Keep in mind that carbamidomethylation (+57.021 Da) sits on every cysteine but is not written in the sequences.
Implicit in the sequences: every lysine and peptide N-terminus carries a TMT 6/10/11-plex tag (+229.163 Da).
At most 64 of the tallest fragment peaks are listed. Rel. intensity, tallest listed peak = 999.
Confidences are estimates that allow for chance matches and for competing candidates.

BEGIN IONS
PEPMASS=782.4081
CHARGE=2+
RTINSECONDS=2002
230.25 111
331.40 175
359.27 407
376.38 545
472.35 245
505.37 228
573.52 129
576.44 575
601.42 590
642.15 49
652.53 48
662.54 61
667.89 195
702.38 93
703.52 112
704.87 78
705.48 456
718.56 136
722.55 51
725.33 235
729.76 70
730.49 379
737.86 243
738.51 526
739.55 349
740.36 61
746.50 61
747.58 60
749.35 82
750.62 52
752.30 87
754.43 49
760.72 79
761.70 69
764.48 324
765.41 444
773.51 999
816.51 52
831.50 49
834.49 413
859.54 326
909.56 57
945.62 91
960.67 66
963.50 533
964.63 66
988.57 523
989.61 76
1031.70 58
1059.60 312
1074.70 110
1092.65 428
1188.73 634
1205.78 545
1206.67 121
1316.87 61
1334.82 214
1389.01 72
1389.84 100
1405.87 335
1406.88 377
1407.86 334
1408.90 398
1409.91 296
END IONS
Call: ELEEEEAEK [99%]
Modifications: only the fixed ones
Elemental formula: C61[13C]8H112N12[15N]2O26
Calculated monoisotopic mass: 1562.8081 Da
Precursor mass error: -4.1 ppm
Bond coverage: 8 of 8
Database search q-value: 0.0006
Protein match: Phosducin-like protein 3 (Pdcl3, Q8BVF2)
Residues: 28-36
Protein's organism: Mus musculus
Measured neutral mass: 1562.802 Da
Matched peaks: 773.51 prec-H2O++, 1188.73 b8, 601.42 b3, 576.44 y3, 376.38 y1, 1205.78 y8, 963.50 y6, 988.57 b6, 705.48 y4, 1092.65 y7, 834.49 y5, 359.27 b1, 730.49 b4, 859.54 b5, 1059.60 b7, 472.35 b2, 505.37 y2, 331.40 a1, 573.52 a3, 1206.67 y8 13C, 1074.70 y7-H2O, 702.38 a4, 945.62 y6-H2O, 989.61 b6 13C, 964.63 y6 13C, 1031.70 a7, 816.51 y5-H2O, 831.50 a5

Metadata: Material from Mus musculus was analysed. Sample conditions: strain: Diversity Outbred; material: heart; mixed in run: 10 mice of ages 6, 12 and 18 months, both sexes. Digestion enzyme: trypsin. MS/MS on Orbitrap Fusion, fragmentation by CID. Fragment masses are of low resolution, good to about 0.5 m/z.